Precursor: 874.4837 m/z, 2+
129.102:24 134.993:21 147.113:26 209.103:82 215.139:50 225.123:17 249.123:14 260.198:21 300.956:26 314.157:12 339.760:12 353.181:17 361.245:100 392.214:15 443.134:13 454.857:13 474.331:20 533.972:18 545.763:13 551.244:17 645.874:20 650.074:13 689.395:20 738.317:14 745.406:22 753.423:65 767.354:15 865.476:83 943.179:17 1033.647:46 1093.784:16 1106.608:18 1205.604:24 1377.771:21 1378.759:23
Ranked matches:
1) EIQSEQGFKNLITLK, 99%
Modifications: none; Calculated mass: 1746.9516 Da; Precursor error: +0.7 ppm; Bond coverage: 8 of 14
Ions assigned:
129.102 24 y1-18
134.993 21 ?
147.113 26 y1
209.103 82 ?
215.139 50 a2
225.123 17 b2-18
249.123 14 ?
260.198 21 y2
300.956 26 ?
314.157 12 ?
339.760 12 ?
353.181 17 b3-18
361.245 100 y3
392.214 15 ?
443.134 13 ?
454.857 13 ?
474.331 20 y4
533.972 18 ?
545.763 13 ?
551.244 17 ?
645.874 20 y11^2+
650.074 13 ?
689.395 20 y12^2+
738.317 14 ?
745.406 22 ?
753.423 65 y13^2+
767.354 15 ?
865.476 83 precursor-18^2+
943.179 17 ?
1033.647 46 y9
1093.784 16 ?
1106.608 18 ?
1205.604 24 ?
1377.771 21 y12
1378.759 23 ?

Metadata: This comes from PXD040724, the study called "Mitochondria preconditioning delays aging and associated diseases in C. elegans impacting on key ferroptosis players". This sample is of Caenorhabditis elegans origin. The sample: material: whole worms; extract: tryptic digest of worm lysate. Protease for the digest: trypsin. The measurements were made on Q Exactive.